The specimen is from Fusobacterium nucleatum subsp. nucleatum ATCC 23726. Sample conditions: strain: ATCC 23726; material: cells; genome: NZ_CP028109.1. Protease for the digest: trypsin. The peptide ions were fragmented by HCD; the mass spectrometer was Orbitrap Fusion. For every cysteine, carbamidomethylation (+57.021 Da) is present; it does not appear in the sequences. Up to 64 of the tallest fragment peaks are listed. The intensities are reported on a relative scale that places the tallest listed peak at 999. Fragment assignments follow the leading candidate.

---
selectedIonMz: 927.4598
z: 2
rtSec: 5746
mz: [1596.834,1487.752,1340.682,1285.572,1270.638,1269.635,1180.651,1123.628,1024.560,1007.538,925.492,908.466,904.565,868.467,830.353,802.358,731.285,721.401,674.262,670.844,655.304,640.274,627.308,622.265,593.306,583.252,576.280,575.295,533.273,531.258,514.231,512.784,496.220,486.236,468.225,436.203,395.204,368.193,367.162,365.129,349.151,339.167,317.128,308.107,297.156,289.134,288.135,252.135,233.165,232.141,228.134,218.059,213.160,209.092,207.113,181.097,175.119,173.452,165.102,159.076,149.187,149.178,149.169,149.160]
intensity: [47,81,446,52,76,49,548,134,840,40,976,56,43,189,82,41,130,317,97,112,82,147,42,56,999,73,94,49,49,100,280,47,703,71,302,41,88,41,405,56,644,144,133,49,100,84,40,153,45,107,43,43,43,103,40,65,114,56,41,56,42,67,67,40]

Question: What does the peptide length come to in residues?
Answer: It contains 17 residues.

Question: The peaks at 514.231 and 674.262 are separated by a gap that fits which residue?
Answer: Spacing 160.031 -> cysteine (C) with carbamidomethylation, residue mass 160.031.

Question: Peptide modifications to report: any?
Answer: Yes, this peptide carries cyclisation to pyroglutamate on the N-terminus.

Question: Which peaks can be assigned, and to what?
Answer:
175.119,y1 +R
232.141,y2 +G
395.204,y3 +Y
593.306,y5 +PT
721.401,y6 +K
868.467,y7 +F
925.492,y8 +G
1024.560,y9 +V
512.784,y9^2+
1123.628,y10 +V
1180.651,y11 +G
1340.682,y12 +C
670.844,y12^2+
1487.752,y13 +F
209.092,b2 +(pyro)-QP
367.162,b4 +AS
514.231,b5 +F
674.262,b6 +C
731.285,b7 +G
830.353,b8 +V
575.295,y5-18
576.280,y5-17
908.466,y8-17
1007.538,y9-17
349.151,b4-18
496.220,b5-18
181.097,a2
252.135,a3
339.167,a4
486.236,a5
802.358,a8
159.076,internal AS
218.059,internal CG
308.107,internal FC
317.128,internal CGV
365.129,internal FCG

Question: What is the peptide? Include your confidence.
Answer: (pyro)-QPASFCGVVGFKPTYGR (confidence 90%)

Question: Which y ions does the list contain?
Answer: y1, y2, y3, y5, y6, y7, y8, y9, y10, y11, y12 and y13.

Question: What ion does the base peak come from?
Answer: m/z 593.306 corresponds to y5, i.e. the last 5 residues (PTYGR), charge 1+.

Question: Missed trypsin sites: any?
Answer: None were missed.

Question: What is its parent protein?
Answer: Glutamyl-tRNA(Gln) amidotransferase subunit A (gatA, Q8R679), residues 184 to 200.